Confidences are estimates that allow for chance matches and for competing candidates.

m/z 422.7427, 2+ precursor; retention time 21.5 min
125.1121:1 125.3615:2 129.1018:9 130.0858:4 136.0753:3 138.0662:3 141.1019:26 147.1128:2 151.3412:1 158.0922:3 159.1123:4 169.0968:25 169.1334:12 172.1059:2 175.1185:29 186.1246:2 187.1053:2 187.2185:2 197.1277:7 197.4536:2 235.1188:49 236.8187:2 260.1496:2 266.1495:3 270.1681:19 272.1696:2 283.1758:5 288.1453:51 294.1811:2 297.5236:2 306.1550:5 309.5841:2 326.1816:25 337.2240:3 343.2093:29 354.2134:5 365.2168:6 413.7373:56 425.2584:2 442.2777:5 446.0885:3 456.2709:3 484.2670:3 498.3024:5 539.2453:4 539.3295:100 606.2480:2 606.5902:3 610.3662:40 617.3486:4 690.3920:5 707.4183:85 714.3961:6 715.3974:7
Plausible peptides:
1. HPAPVPAR | 99%
Precursor mass error: -0.8 ppm
Backbone bonds with an ion: 6 of 7
Source protein: Glucoside xylosyltransferase 2 (GXYLT2, A0PJZ3)
Position in protein: 46-53
Measured neutral mass: 843.471 Da
Assigned peaks: 175.1185 = y1, 343.2093 = y3, 442.2777 = y4, 539.3295 = y5, 270.1681 = y5^2, 610.3662 = y6, 707.4183 = y7, 354.2134 = y7^2, 235.1188 = b2, 306.1550 = b3, 158.0922 = y1-17, 326.1816 = y3-17, 690.3920 = y7-17, 288.1453 = b3-18, 484.2670 = b5-18, 413.7373 = prec-18^2, 141.1019 = int PA-28, 169.0968 = int PA, 169.1334 = int PV-28, 197.1277 = int PV, 266.1495 = int PAP, 294.1811 = int PVP, 365.2168 = int PAPV

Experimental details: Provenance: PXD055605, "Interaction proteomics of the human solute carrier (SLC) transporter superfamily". This sample is of Homo sapiens origin. Recorded for this sample: strain: HEK 293 Jump In T-REx; material: cells; genotype: overexpression of strep-HA-tagged SLC15A3; treatment: doxycycline induction; dose: 1 µg/mL doxycycline; time: 24 h induction; medium: high-glucose DMEM with 10% FBS; extract: StrepTactin affinity purification. Digestion enzyme: trypsin. Instrument: Q Exactive; fragmentation: HCD.